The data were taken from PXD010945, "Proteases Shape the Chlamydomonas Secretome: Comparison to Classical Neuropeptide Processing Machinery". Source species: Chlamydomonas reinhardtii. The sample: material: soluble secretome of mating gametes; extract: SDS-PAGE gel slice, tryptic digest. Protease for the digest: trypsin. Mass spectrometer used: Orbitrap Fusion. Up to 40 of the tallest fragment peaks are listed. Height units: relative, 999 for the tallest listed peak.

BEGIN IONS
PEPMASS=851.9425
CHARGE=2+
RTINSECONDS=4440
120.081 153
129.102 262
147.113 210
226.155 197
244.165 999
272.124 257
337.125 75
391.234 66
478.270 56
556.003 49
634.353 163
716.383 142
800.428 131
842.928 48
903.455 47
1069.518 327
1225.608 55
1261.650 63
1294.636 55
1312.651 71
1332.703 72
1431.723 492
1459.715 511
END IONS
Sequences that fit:
* GVDVATTRPGDGVSFPK - 99%
Modifications: none | Molecular formula: C74H119N21O25 | Monoisotopic mass: 1701.8686 Da | Precursor mass error: +1.1 ppm | Matched intensity: 96% | Bonds covered: 8 of 16 | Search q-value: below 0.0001 | Source protein: peptidylprolyl isomerase (CHLRE_13g586300v5, A8HUK0) | Residues: 2-18 | Species: Chlamydomonas reinhardtii | Observed mass: 1701.870 Da | Residues whose order the peaks leave open: G1-D3, V4-A5, T6-R8, P9-D11, G12-V13
Fragment matches: imm F (120.081) | a2 (129.102) | y1 (147.113) | y2-18 (226.155) | y2 (244.165) | b3 (272.124) | y3 (391.234) | y4 (478.270) | y6 (634.353) | y14(2+) (716.383) | b8 (800.428) | precursor-18(2+) (842.928) | y9 (903.455) | b11 (1069.518) | b13 (1225.608) | y12 (1261.650) | b14-18 (1294.636) | b14 (1312.651) | a15 (1431.723) | b15 (1459.715)